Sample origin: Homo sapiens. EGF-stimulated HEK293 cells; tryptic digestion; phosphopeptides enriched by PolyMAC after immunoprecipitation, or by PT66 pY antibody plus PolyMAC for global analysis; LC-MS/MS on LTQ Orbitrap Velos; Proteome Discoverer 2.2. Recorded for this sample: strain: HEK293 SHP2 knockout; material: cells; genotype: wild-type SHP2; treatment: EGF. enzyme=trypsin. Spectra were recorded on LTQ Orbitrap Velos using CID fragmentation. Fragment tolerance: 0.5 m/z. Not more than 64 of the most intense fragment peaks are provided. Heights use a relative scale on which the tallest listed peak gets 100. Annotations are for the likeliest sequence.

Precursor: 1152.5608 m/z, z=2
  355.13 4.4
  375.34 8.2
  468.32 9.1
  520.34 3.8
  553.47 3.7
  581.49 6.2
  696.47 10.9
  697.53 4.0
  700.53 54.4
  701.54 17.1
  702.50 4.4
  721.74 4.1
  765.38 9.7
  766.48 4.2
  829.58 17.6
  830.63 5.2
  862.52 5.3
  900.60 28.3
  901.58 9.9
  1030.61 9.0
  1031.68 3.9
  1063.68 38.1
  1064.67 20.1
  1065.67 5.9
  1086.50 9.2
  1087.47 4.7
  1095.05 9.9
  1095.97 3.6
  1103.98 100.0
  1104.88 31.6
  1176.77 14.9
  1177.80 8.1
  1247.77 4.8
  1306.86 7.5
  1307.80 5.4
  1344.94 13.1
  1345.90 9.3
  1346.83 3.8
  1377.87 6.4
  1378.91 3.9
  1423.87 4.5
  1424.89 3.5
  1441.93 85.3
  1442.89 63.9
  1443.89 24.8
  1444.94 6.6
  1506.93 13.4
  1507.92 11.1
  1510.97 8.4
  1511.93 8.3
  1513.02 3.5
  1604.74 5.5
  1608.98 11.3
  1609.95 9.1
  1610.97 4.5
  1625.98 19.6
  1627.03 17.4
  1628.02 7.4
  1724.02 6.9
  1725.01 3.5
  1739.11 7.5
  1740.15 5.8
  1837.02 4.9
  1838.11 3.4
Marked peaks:
| m/z | ion |
|---|---|
| 375.34 | y3 +SLR |
| 700.53 | y6 +PLD |
| 829.58 | y7 +E |
| 900.60 | y8 +A |
| 1063.68 | y9 +Y |
| 1176.77 | y10 +L |
| 1247.77 | y11 +A |
| 1344.94 | y12 +P |
| 1441.93 | y13 +P |
| 721.74 | y13^2+ |
| 1608.98 | y14 +S(+79.97) |
| 1724.02 | y15 +D |
| 1837.02 | y16 +L |
| 468.32 | b4 |
| 581.49 | b5 +L |
| 696.47 | b6 +D |
| 1604.74 | b14 |
| 1423.87 | y13-H2O |
| 1510.97 | y14-H3PO4 |
| 1625.98 | y15-H3PO4 |
| 1739.11 | y16-H3PO4 |
| 765.38 | b7-H3PO4 |
| 862.52 | b8-H3PO4 |
| 1030.61 | b10-H3PO4 |
| 1306.86 | b12-H3PO4 |
| 1377.87 | b13-H3PO4 |
| 1506.93 | b14-H3PO4 |
| 553.47 | a5 |
| 1103.98 | precursor-H3PO4^2+ |
| 697.53 | b6 iso1 |
| 701.54 | y6 iso1 |
| 766.48 | b7-H3PO4 iso1 |
| 830.63 | y7 iso1 |
| 901.58 | y8 iso1 |
| 1031.68 | b10-H3PO4 iso1 |
| 1064.67 | y9 iso1 |
| 1177.80 | y10 iso1 |
| 1307.80 | b12-H3PO4 iso1 |
| 1345.90 | y12 iso1 |
| 1378.91 | b13-H3PO4 iso1 |
| 1442.89 | y13 iso1 |
| 1507.92 | b14-H3PO4 iso1 |
| 1511.93 | y14-H3PO4 iso1 |
| 1609.95 | y14 iso1 |
| 1627.03 | y15-H3PO4 iso1 |
| 1725.01 | y15 iso1 |
| 1740.15 | y16-H3PO4 iso1 |
| 1838.11 | y16 iso1 |
Rank 1: PQELLDS(+79.97)PPALYAEPLDSLR (99%)
Formula: C100H159N24O36P; Calculated monoisotopic mass: 2303.1086 Da; Matched intensity: 85%; Bond coverage: 12 of 19; Protein: Docking protein 1 (DOK1, Q99704); Location: 285-304; Taxon: Homo sapiens; Measured neutral mass: 2303.107 Da; Cleavage: one end was not made by the enzyme